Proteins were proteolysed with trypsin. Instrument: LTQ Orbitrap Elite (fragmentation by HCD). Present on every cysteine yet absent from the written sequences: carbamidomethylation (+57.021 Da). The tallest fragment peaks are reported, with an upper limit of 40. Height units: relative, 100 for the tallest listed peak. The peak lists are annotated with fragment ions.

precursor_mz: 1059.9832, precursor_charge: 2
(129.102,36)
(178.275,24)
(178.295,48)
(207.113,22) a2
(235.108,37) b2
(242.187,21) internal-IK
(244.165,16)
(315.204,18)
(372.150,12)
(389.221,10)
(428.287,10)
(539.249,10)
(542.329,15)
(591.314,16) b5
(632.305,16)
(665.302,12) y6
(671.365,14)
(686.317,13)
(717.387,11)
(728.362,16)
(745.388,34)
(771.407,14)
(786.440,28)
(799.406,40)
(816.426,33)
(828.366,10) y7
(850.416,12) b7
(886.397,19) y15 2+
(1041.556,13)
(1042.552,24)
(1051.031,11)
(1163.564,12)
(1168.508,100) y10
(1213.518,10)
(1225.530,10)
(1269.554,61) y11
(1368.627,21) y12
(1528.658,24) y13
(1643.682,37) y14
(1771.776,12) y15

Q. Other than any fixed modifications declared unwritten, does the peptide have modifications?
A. No, nothing to report.

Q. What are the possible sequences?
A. AYIKDCVTPNEYTAACSR
ID confidence: 99%
Competing matches: none close

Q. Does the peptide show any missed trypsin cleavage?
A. 1 found, after K4.

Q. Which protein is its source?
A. Vacuolar protein sorting-associated protein 28 homolog (Vps28, Q9D1C8), residues 55 to 72.

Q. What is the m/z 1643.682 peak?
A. The annotation at m/z 1643.682 is y14, which stands for the last 14 residues (DCVTPNEYTAACSR), charge 1+.

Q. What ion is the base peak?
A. m/z 1168.508, ion y10, the last 10 residues (PNEYTAACSR), charge 1+.